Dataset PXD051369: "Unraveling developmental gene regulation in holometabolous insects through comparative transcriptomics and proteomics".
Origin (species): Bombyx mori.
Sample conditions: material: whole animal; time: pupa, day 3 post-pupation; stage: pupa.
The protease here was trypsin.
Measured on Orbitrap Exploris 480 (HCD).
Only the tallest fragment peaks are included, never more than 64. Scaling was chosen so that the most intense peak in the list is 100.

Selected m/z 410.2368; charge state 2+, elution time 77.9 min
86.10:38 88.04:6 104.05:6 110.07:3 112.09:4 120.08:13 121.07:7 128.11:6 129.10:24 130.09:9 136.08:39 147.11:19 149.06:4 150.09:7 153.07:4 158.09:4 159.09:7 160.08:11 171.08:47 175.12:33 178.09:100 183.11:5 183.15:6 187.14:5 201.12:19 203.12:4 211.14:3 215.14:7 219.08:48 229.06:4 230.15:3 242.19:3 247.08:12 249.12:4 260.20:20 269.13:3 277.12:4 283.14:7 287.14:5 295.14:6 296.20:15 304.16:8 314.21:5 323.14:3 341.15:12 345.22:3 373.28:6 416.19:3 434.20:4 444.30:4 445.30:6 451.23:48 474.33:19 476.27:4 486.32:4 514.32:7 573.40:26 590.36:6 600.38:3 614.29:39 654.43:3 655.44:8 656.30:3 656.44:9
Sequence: DMVTLLK
Estimated probability: 99%
Modified residues: none
Formula: C36H66N8O11S
Monoisotopic mass: 818.4572 Da
Share of listed intensity explained: 32%
Observed mass: 818.459 Da
Stretches of unproven order: D1-M2
Fragment annotation:
86.10 → imm. L/I
88.04 → a(1)
104.05 → imm. M
129.10 → y(1)-H2O
130.09 → y(1)-NH3
147.11 → y(1)
219.08 → a(2)
229.06 → b(2)-H2O
242.19 → y(2)-H2O
247.08 → b(2)
260.20 → y(2)
296.20 → internal VTL-H2O
314.21 → internal VTL
373.28 → y(3)
474.33 → y(4)
573.40 → y(5)